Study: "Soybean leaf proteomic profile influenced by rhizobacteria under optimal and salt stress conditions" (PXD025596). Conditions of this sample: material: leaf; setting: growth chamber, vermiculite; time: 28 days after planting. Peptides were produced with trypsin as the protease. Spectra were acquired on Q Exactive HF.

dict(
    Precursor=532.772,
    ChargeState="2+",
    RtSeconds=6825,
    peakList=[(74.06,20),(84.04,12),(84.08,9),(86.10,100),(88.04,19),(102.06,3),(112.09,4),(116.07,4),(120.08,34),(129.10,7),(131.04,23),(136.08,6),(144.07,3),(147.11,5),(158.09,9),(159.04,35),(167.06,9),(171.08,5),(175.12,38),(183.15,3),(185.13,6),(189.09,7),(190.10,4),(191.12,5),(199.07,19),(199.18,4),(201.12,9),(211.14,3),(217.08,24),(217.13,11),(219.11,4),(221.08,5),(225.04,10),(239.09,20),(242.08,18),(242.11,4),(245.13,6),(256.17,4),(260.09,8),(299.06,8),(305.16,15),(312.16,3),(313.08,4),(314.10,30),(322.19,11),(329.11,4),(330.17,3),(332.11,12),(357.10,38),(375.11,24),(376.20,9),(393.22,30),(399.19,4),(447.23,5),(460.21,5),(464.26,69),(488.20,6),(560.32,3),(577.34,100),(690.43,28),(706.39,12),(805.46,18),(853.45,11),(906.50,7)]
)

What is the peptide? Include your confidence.
TQEELAAFR
Estimated probability: 99%

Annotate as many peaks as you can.
175.12	y1+
322.19	y2+
393.22	y3+
464.26	y4+
577.34	y5+
706.39	y6+
488.20	b4+
158.09	y1-NH3+
305.16	y2-NH3+
376.20	y3-NH3+
447.23	y4-NH3+
560.32	y5-NH3+
74.06	a1+
185.13	int. LA
191.12	int. AF-CO
219.11	int. AF
256.17	int. LAA
84.04	Imm-E-H2O
86.10	Imm-L/I
102.06	Imm-E
112.09	Imm-R-NH3
120.08	Imm-F

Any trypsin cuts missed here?
None were missed.